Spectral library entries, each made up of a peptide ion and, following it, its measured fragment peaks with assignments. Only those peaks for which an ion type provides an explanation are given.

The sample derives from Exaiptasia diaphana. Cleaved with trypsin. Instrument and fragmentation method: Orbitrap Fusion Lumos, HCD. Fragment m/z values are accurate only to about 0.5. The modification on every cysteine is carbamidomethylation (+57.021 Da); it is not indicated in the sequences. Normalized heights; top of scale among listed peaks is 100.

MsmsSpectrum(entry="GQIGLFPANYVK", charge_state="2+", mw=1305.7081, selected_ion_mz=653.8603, Mz=[120.2,129.1,136.1,147.1,169.1,186.1,229.2,246.2,282.2,339.2,356.3,409.2,441.3,506.3,523.3,616.5,625.4,691.5,692.4,713.4,838.5,839.5,1008.6,1009.6,1121.7], y=[84,81,55,29,43,100,22,20,19,41,23,18,19,19,22,17,26,85,37,17,60,25,69,31,23], ann=["imm F","y1-H2O+","imm Y","y1+","b2-NH3+","b2+","y2-NH3+","y2+","b3-NH3+","b4-NH3+","b4+","y3+","a5+","y4-NH3+","y4+","b6+","y11++","y6+","y6+ M+1","b7+","y7+","y7+ M+1","y9+","y9+ M+1","y10+"])
Conf.: secure

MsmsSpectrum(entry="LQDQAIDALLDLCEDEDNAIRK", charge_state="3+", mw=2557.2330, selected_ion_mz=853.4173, Mz=[129.1,225.2,242.2,303.3,340.2,357.2,487.3,528.3,584.3,601.4,641.4,682.0,716.4,739.6,796.1,845.5,846.5,888.1,945.7,960.5,961.5,970.5,1001.8,1037.8,1089.6,1090.6,1092.7,1101.8,1249.6,1250.6,1362.6,1363.7,1477.7,1478.6], y=[38,39,100,37,26,43,29,29,23,54,26,38,35,35,36,48,29,54,97,50,32,38,52,59,51,26,27,25,73,57,35,29,45,30], ann=["y1-H2O+","b2-NH3+","b2+","y2+","b3-NH3+","b3+","y4+","a5+","y5-NH3+","y5+","a6+","y11++","y6+","y12++","y13++","y7+","y7+ M+1","y15++","y16++","y8+","y8+ M+1","b17-H2O++","y17++","y18++","y9+","y9+ M+1","y19-H2O++","y19++","y10+","y10+ M+1","y11+","y11+ M+1","y12+","y12+ M+1"])
Conf.: secure